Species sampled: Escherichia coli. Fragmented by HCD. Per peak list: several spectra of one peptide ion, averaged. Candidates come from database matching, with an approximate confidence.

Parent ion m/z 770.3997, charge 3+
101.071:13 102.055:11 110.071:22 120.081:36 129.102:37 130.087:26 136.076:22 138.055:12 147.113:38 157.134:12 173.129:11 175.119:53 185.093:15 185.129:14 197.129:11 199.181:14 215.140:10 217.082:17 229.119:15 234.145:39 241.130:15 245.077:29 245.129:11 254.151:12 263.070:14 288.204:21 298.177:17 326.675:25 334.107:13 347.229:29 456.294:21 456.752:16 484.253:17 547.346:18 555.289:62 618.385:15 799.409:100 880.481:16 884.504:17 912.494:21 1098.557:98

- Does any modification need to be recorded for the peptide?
  Yes. The peptide carries the following: oxidation on M13.

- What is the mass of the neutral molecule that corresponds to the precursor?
  2308.177 Da, where the mass equals 3 times (m/z − 1.00728).

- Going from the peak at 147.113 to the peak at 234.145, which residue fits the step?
  The match is serine (S): gap 87.032, residue mass 87.032.

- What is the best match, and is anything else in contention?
  * TRPEAPFLADLAM(ox)DFASILSK | 99%

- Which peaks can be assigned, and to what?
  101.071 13 unassigned
102.055 11 E immonium
110.071 22 unassigned
120.081 36 F immonium
129.102 37 y1-H2O
130.087 26 y1-NH3
136.076 22 unassigned
138.055 12 unassigned
147.113 38 y1
157.134 12 internal LA-CO
173.129 11 unassigned
175.119 53 unassigned
185.093 15 unassigned
185.129 14 internal LA
197.129 11 unassigned
199.181 14 unassigned
215.140 10 unassigned
217.082 17 unassigned
229.119 15 internal DL
234.145 39 y2
241.130 15 b2-NH3
245.077 29 unassigned
245.129 11 internal PF
254.151 12 unassigned
263.070 14 internal M(ox)D
288.204 21 unassigned
298.177 17 unassigned
326.675 25 b6++
334.107 13 internal AM(ox)D
347.229 29 y3
456.294 21 unassigned
456.752 16 b8++
484.253 17 b4
547.346 18 y5
555.289 62 b5
618.385 15 y6
799.409 100 b7
880.481 16 y8
884.504 17 a8
912.494 21 b8
1098.557 98 b10